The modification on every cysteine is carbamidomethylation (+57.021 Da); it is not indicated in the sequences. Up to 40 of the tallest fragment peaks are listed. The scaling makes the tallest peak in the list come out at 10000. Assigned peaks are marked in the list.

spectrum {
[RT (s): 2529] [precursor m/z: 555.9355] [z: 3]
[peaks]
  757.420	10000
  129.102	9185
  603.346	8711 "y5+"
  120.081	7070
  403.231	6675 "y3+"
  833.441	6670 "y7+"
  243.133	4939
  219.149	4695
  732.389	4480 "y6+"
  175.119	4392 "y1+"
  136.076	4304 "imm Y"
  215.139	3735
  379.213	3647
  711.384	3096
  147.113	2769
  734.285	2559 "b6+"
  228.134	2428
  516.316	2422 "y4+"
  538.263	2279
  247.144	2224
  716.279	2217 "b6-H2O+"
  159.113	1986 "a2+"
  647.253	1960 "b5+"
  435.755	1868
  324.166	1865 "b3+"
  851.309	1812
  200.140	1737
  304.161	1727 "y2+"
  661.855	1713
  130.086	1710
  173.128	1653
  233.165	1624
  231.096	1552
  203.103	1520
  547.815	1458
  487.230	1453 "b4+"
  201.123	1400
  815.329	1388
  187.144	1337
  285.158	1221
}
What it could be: {"SVHYCSVTESIVER": 0.99}
Formula: C70H112N20O25S
Theoretical neutral mass: 1664.7828 Da
Share of listed intensity explained: 40%
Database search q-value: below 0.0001
Protein: DNA replication licensing factor MCM3 (100115910, A0A7M7G1V1)
Residues: 142-155
Observed mass: 1664.785 Da

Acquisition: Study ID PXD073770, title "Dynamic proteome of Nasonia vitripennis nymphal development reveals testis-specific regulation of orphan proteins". This one is from Nasonia vitripennis. Proteolysis: trypsin. Instrument of acquisition: Q Exactive HF.